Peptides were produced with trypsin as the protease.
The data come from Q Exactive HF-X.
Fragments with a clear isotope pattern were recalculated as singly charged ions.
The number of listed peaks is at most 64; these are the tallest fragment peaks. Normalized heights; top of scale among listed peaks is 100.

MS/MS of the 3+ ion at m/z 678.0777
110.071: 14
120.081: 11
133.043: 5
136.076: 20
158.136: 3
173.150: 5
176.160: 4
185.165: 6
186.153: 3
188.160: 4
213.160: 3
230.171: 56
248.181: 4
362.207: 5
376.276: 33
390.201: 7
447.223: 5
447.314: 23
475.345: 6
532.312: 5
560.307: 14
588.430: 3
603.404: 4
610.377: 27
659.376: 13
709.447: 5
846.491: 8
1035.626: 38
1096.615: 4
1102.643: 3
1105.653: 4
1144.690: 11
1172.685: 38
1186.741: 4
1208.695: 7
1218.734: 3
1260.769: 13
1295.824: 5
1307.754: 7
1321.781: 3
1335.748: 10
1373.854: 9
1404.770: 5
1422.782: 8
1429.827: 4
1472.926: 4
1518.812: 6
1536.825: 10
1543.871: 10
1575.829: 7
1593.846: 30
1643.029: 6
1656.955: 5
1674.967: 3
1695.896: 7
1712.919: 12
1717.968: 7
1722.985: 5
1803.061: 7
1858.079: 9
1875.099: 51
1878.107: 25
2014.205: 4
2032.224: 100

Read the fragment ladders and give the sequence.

The 3+ precursor ion, m/z 678.0777, has neutral mass 2031.211 Da.

y ions: C-terminus first, starting mass water plus a proton (19.018):
y1 376.276: +357.258 = K(+229.16)
y3 603.404: +227.128 = a gap that could be A + R, or L/I + N, or Q + V
y 846.491: +243.087 = a gap that could be D + Q, or E + N, or G + W
y 1260.769: +414.278 = a gap that could be G + K(+229.16)
y 1373.854: +113.085 = L/I
y 1472.926: +99.072 = V
y 1643.029: +170.103 = a gap that could be A + V, or G + L/I
Remaining mass between the last y ion and MH+: 389.19 = C(+57.02) with the terminal +229.16

b ions, from the N-terminus, starting at a proton (1.007):
b1 390.201: +389.194 = C(+57.02) with the terminal +229.16
b2 447.223: +57.022 = G
b3 560.307: +113.084 = L/I
b4 659.376: +99.069 = V
b 1186.741: +527.365 = an unresolved gap
b 1429.827: +243.086 = a gap that could be D + Q, or E + N, or G + W
b 1543.871: +114.044 = N
b 1656.955: +113.084 = L/I
Going from the last b ion to the whole peptide (MH+ minus water): 357.25 = K(+229.16)

So far the sequence reads (tmt)-C(cam)GLVL{414.278}{243.086}NLK(tmt), with masses in place of the unread parts. Any L could be I.

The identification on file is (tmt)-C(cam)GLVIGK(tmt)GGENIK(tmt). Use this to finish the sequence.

- GK(tmt): calculated 414.279, observed 414.278
- GGE: calculated 243.086, observed 243.086
Peptide mass: 2031.212 Da (calculated).

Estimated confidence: near certain
Fragment ions:
mz,ion
133.043,imm. C(cam)
230.171,tag ion
362.207,a1
376.276,y1
390.201,b1
447.223,b2
532.312,a3
560.307,b3
603.404,y3
659.376,b4
846.491,y6
1186.741,b7
1260.769,y8
1373.854,y9
1429.827,b10
1472.926,y10
1543.871,b11
1643.029,y12
1656.955,b12
2032.224,p